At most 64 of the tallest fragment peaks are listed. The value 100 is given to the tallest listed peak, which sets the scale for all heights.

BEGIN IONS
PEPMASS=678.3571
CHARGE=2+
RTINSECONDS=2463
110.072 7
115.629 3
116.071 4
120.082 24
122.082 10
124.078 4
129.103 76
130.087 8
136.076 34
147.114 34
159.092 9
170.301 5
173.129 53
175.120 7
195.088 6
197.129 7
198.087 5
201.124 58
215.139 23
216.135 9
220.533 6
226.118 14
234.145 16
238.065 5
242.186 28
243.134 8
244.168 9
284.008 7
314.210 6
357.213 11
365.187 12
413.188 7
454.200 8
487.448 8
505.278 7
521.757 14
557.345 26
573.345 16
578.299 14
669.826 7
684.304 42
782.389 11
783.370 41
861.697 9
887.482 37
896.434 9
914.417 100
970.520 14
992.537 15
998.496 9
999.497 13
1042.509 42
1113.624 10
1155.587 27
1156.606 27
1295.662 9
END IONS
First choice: SIIKMVGFDMSK, probability 0.99
PTMs: none; Mass error: +0.6 ppm; Intensity explained: 60%; Taxon: Homo sapiens; Residues the ladder does not order: S1-I2, G7-D9
Annotation: 120.082 imm F, 129.103 y1-H2O, 130.087 y1-NH3, 147.114 y1, 173.129 a2, 201.124 b2, 216.135 y2-H2O, 234.145 y2, 242.186 internal IK, 314.210 b3, 365.187 y3, 521.757 y9++, 573.345 b5, 578.299 y10++, 684.304 y6, 783.370 y7, 914.417 y8, 1042.509 y9, 1155.587 y10

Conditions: Sample source (organism): Homo sapiens. Proteins were digested with trypsin. Fragmentation mode: HCD.